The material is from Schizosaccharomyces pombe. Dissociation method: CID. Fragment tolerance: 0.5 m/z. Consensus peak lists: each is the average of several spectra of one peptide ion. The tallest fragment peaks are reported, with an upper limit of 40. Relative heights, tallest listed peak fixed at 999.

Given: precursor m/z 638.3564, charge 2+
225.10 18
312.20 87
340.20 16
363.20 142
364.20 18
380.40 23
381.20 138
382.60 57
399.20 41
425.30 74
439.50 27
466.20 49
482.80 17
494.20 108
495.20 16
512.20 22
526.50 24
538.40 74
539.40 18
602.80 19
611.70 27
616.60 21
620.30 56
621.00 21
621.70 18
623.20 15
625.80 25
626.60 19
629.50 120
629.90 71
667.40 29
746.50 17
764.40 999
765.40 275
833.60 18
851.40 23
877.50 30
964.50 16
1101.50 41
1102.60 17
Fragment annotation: 425.30 is y3 +LHR; 538.40 is y4 +L; 667.40 is y5 +E; 764.40 is y6 +P; 877.50 is y7 +L; 439.50 is y7 2+; 526.50 is y9 2+ +SS; 225.10 is b2 +Q[Gln->pyro-Glu]L; 399.20 is b4 +SS; 512.20 is b5 +L; 851.40 is b8 +PEL; 1101.50 is b10 +LH; 381.20 is b4-H2O; 494.20 is b5-H2O; 312.20 is y2 or b3; 629.50 is p-H2O 2+; 539.40 is y4 isotope; 765.40 is y6 isotope; 1102.60 is b10 isotope
Possible sequences:
1. Q[Gln->pyro-Glu]LSSLPELLHR, secure
PTMs: cyclisation to pyroglutamate on Q1; Matched intensity: 76%; Bonds covered: 7 of 10; Protein: Putative D-3-phosphoglycerate dehydrogenase (SPCC364.07, P87228); Residues: 237-247